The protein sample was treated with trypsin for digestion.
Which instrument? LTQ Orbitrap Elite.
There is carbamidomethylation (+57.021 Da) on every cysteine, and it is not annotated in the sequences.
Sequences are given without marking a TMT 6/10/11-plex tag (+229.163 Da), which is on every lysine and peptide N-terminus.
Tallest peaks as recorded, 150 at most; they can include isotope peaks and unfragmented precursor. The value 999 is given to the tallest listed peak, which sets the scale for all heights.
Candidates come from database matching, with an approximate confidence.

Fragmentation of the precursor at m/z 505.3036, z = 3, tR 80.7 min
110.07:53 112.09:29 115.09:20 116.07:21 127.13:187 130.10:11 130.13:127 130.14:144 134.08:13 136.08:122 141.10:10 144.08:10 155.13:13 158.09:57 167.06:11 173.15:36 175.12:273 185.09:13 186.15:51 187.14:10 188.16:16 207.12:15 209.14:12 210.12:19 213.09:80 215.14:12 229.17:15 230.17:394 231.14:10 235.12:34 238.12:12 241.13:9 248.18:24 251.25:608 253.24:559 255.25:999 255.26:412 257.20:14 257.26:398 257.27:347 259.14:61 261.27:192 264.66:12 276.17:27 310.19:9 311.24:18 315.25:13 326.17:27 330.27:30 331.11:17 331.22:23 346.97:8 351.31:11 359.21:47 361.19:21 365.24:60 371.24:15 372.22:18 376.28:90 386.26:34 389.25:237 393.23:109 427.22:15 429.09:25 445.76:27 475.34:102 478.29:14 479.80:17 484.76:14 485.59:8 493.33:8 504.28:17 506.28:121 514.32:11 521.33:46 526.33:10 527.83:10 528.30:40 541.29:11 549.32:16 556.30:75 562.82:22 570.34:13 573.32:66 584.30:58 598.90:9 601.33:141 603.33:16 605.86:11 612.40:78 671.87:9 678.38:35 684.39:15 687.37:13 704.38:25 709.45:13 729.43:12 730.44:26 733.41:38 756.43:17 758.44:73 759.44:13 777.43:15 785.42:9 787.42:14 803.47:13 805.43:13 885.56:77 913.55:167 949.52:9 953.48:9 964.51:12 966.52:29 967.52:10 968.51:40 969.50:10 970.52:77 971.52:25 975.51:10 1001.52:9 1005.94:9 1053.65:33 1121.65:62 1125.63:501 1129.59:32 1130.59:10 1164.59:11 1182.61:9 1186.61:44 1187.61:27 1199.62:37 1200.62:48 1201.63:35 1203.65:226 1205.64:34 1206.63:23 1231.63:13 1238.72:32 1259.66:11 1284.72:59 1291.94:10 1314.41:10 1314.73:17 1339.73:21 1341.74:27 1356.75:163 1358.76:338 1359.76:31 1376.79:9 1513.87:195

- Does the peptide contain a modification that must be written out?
  None.

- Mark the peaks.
  175.12 = y1+ +R | 276.17 = y2+ +T | 389.25 = y3+ +L | 601.33 = y5+ +PD | 479.80 = y6++ +K | 1121.65 = y7+ +Y | 393.23 = b1+ +Y | 556.30 = b2+ +Y | 913.55 = b3+ +K | 1125.63 = b5+ +PD | 1238.72 = b6+ +L | 158.09 = y1-NH3+ | 259.14 = y2-NH3+ | 371.24 = y3-H2O+ | 372.22 = y3-NH3+ | 584.30 = y5-NH3+ | 365.24 = a1+ | 528.30 = a2+ | 885.56 = a3+ | 1513.87 = precursor+ | 326.17 = PDL internal | 427.22 = PDLT internal | 570.34 = KPD internal | 733.41 = YKPD internal | 112.09 = immonium R-NH3 | 136.08 = immonium Y | 230.17 = cleaved tag | 127.13 = reporter | 130.13 = reporter | 130.14 = reporter

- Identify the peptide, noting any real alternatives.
  YYKPDLTR
Estimated probability: 0.90